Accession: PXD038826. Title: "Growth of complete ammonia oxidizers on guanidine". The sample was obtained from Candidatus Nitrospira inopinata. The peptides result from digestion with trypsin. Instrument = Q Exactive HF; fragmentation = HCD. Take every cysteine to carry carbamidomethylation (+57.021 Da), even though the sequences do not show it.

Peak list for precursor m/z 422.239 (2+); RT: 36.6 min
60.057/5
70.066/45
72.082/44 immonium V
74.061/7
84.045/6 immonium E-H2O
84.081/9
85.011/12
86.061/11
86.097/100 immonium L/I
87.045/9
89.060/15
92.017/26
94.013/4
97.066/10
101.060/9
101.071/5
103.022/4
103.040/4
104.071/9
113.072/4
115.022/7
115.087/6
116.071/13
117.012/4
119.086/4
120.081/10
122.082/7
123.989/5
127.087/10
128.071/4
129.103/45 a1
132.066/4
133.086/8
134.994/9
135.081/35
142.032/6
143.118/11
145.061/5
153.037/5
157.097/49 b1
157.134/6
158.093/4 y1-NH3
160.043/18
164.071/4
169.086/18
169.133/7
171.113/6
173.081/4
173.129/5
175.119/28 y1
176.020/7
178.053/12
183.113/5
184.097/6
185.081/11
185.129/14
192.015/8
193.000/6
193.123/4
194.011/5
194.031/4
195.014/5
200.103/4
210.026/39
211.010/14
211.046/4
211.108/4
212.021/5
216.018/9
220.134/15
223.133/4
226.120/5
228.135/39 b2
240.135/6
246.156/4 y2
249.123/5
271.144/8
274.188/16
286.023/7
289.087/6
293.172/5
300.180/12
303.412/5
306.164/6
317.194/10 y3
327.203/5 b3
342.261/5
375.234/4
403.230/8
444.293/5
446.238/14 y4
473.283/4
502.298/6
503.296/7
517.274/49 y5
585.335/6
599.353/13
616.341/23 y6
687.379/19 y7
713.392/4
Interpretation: [+43.0058]-LAVAEAAR (fairly confident)
Mods: carbamylation on the N-terminus; Formula: C35H62N12O12; Monoisotopic mass: 842.4610 Da; Share of listed intensity explained: 37%; Backbone bonds with an ion: 7 of 7; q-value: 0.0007; Measured neutral mass: 842.463 Da; Stretches of unproven order: none